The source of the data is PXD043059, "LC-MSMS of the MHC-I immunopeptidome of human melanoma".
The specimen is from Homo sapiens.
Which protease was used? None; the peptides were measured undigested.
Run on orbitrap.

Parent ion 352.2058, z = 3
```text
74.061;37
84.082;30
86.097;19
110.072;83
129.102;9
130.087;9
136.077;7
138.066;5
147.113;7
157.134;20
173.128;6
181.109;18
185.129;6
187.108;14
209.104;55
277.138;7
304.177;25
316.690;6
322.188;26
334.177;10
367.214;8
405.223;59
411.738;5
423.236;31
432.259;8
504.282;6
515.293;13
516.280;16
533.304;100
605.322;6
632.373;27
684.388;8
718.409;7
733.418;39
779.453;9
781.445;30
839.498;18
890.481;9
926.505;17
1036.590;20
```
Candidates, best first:
#1 HAITVTREK (prob. 0.99)
Calculated mass: 1053.5931 Da
Mass error: +2.3 ppm
Matched intensity: 80%
Bond coverage: 7 of 8
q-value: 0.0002
From protein: Mitochondrial Rho GTPase 2 (RHOT2, Q8IXI1)
Position in protein: 395-403
Species: Homo sapiens
Observed mass: 1053.596 Da
Order not shown by the fragments: H1-A2
Assignments: 74.061 [y1++], 84.082 [K-NH3 immonium], 86.097 [L/I immonium], 110.072 [H immonium], 129.102 [y1-H2O], 130.087 [y1-NH3], 147.113 [y1], 157.134 [int(AI-CO)], 181.109 [a2], 185.129 [int(AI)], 209.104 [b2], 304.177 [b3-H2O], 316.690 [y5++], 322.188 [b3], 367.214 [y6++], 405.223 [b4-H2O], 423.236 [b4], 432.259 [y3], 515.293 [y4-H2O], 516.280 [y4-NH3], 533.304 [y4], 632.373 [y5], 733.418 [y6], 779.453 [b7], 890.481 [b8-H2O]